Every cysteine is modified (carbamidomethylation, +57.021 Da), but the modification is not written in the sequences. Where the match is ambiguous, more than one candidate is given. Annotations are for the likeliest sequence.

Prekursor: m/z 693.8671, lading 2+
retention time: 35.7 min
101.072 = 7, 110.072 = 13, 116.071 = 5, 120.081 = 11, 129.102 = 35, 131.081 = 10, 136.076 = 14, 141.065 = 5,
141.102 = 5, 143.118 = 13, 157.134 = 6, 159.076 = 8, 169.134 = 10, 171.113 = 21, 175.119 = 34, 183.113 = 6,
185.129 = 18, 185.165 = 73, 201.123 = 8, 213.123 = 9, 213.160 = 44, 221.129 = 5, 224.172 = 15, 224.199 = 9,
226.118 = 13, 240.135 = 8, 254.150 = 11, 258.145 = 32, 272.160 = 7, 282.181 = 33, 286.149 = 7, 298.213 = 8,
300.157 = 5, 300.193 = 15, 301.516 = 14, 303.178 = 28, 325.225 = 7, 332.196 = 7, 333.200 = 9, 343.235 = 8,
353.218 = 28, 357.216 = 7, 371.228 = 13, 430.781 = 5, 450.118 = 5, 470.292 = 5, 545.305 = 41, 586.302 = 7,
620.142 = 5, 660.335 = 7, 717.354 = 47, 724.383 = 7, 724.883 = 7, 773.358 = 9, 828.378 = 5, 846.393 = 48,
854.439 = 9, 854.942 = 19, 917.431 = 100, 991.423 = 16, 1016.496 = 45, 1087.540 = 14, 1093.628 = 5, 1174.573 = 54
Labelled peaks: 917.431: y8; 185.165: a2; 1174.573: y11; 846.393: y7; 717.354: y6; 1016.496: y9; 213.160: b2; 545.305: y4; 175.119: y1; 282.181: b3-H2O; 258.145: int(SAV); 353.218: b4-H2O; 303.178: y2; 171.113: int(AV); 300.193: b3; 1087.540: y10; 143.118: int(AV-CO); 371.228: b4; 254.150: int(LSA-H2O); 131.081: int(SA-CO); 240.135: int(SAV-H2O); 201.123: int(LS); 159.076: int(SA); 343.235: a4; 286.149: y2-NH3; 660.335: y5; 101.072: Q immonium; 272.160: int(LSA); 183.113: int(LS-H2O); 141.065: int(SA-H2O); 828.378: y7-H2O; 300.157: int(VAE); 470.292: b5
Putative peptide: VLSAVAEGDLEQR (99%)
Chemical formula: C58H99N17O22 | Residues whose order the peaks leave open: V1-L2, L10-E11

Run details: The sample comes from Streptomyces peucetius subsp. caesius. The peptides come from proteins digested with trypsin. Fragmentation was carried out by HCD, with Q Exactive HF as the instrument.